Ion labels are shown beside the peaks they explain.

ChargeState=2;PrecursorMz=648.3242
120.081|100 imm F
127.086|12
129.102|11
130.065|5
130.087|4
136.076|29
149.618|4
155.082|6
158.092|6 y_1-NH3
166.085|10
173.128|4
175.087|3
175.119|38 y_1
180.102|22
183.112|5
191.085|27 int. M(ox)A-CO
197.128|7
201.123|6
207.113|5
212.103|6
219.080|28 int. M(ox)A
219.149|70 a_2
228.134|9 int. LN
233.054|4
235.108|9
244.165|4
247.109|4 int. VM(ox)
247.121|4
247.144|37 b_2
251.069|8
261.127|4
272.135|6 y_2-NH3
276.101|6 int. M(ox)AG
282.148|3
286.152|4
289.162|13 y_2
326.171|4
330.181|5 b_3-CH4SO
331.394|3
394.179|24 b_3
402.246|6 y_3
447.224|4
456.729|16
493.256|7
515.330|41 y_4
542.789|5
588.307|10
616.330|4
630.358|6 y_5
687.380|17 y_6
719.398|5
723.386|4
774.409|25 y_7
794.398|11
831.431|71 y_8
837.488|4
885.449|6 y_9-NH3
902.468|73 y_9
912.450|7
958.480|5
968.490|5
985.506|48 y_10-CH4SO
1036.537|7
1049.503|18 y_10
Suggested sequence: FVM(ox)AGSGDLLNR [0.99]
Monoisotopic mass: 1294.6340 Da
Error: -0.1 ppm
Intensity explained: 71%
Order taken from the database: F1-V2

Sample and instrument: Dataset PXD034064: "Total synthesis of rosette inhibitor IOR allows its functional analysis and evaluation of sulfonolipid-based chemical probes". Enzyme used for proteolysis: trypsin.